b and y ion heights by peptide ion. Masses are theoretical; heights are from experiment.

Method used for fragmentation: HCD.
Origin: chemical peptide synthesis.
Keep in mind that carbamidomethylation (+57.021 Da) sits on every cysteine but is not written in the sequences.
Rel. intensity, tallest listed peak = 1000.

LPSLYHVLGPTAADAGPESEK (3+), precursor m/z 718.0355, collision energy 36
147.113 146 y_1
182.097 15 y_3^2+
211.144 207 b_2
276.155 94 y_2
295.145 68 y_5^2+
298.176 220 b_3
323.656 26 y_6^2+
356.195 200 b_6^2+
359.174 20 y_7^2+
363.187 523 y_3
405.729 108 b_7^2+
411.260 53 b_4
490.782 42 b_9^2+
492.230 59 y_4
539.308 31 b_10^2+
574.324 90 b_5
586.775 77 y_12^2+
589.283 631 y_5
589.832 43 b_11^2+
625.351 23 b_12^2+
646.304 995 y_6
711.382 440 b_6
717.341 1000 y_7
789.892 27 y_16^2+
810.451 510 b_7
832.368 718 y_8
871.423 10 y_17^2+
903.405 587 y_9
923.535 157 b_8
971.481 17 y_19^2+
974.443 385 y_10
980.556 188 b_9
1020.008 12 y_20^2+
1075.490 191 y_11
1172.543 120 y_12
1178.657 12 b_11
1229.564 244 y_13
1249.694 13 b_12
1342.649 146 y_14
1441.717 39 y_15
1578.776 16 y_16

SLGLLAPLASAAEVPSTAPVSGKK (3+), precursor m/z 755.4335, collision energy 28
147.113 56 y_1
201.123 378 b_2
258.145 596 b_3
332.229 23 y_3
371.229 325 b_4
419.261 28 y_4
484.313 135 b_5
486.280 239 y_10^2+
535.814 43 y_11^2+
555.350 109 b_6
615.382 130 y_6
686.420 49 y_7
750.407 91 y_16^2+
855.475 1000 y_18^2+
874.499 42 y_9
890.994 720 y_19^2+
947.536 538 y_20^2+
971.552 766 y_10
1004.078 51 y_21^2+
1032.589 448 y_22^2+
1070.620 115 y_11
1194.673 42 b_13
1199.663 89 y_12
1270.700 110 y_13
1341.737 36 y_14
1428.769 48 y_15

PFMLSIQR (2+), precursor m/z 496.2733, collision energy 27
175.119 42 y_1
245.128 494 b_2
303.178 29 y_2
374.213 4 y_6^2+
376.169 186 b_3
416.262 51 y_3
447.747 13 y_7^2+
489.253 39 b_4
503.294 322 y_4
576.285 13 b_5
616.378 433 y_5
747.418 1000 y_6
894.487 482 y_7

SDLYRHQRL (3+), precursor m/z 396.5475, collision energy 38
132.102 23 y_1
203.066 104 b_2
277.164 69 y_4^2+
288.203 53 y_2
355.214 59 y_5^2+
416.262 130 y_3
436.746 1000 y_6^2+
493.288 261 y_7^2+
550.802 111 y_8^2+
553.320 298 y_4

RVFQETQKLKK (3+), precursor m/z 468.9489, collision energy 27
147.113 518 y_1
256.177 79 b_2
258.697 26 y_4^2+
266.156 78 b_4^2+
275.208 101 y_2
322.726 31 y_5^2+
330.677 66 b_5^2+
373.250 349 y_6^2+
381.201 79 b_6^2+
388.292 127 y_3
403.245 237 b_3
437.771 29 y_7^2+
501.801 12 y_8^2+
509.277 44 b_8^2+
516.387 234 y_4
531.304 362 b_4
565.819 566 b_9^2+
575.335 42 y_9^2+
624.869 19 y_10^2+
629.867 1000 b_10^2+
644.445 228 y_5
660.346 506 b_5
745.493 184 y_6
761.394 104 b_6
874.536 74 y_7
889.453 192 b_7
1017.548 118 b_8
1130.632 63 b_9